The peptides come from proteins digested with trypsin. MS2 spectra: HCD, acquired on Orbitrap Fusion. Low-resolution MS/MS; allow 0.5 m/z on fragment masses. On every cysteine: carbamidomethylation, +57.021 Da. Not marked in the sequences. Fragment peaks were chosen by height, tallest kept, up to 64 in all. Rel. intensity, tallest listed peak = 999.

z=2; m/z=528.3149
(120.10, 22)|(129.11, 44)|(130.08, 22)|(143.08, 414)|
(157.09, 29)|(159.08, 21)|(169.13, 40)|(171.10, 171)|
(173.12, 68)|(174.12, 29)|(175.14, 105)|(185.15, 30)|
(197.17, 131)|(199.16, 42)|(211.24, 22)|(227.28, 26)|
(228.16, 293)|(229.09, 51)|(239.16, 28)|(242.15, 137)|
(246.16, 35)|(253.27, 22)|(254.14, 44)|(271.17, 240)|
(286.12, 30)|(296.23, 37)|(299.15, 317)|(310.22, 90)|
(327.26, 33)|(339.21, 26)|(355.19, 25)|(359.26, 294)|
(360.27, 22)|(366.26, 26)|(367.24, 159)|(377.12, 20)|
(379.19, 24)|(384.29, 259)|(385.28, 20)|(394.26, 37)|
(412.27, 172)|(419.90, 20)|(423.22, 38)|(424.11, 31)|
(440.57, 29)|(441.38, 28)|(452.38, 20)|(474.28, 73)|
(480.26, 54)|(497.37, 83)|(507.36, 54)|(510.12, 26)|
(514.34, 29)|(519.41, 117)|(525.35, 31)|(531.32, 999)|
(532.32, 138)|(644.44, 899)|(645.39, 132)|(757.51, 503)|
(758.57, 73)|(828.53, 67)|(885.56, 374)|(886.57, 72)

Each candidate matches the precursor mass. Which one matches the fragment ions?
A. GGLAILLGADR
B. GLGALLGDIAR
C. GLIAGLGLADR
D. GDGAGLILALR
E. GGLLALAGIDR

Selected: B, GLGALLGDIAR. b and y ion matches: 10 for A, 15 for B, 9 for C, 3 for D and 7 for E.

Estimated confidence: 0.99
Marked peaks: 175.14 (y1), 246.16 (y2), 359.26 (y3), 474.28 (y4), 531.32 (y5), 644.44 (y6), 757.51 (y7), 828.53 (y8), 885.56 (y9), 171.10 (b2), 228.16 (b3), 299.15 (b4), 412.27 (b5), 525.35 (b6), 157.09 (y1-H2O), 514.34 (y5-NH3), 394.26 (b5-H2O), 507.36 (b6-H2O), 143.08 (a2), 271.17 (a4), 384.29 (a5), 497.37 (a6), 519.41 (precursor-H2O++), 360.27 (y3 isotope), 532.32 (y5 isotope), 645.39 (y6 isotope), 758.57 (y7 isotope), 886.57 (y9 isotope)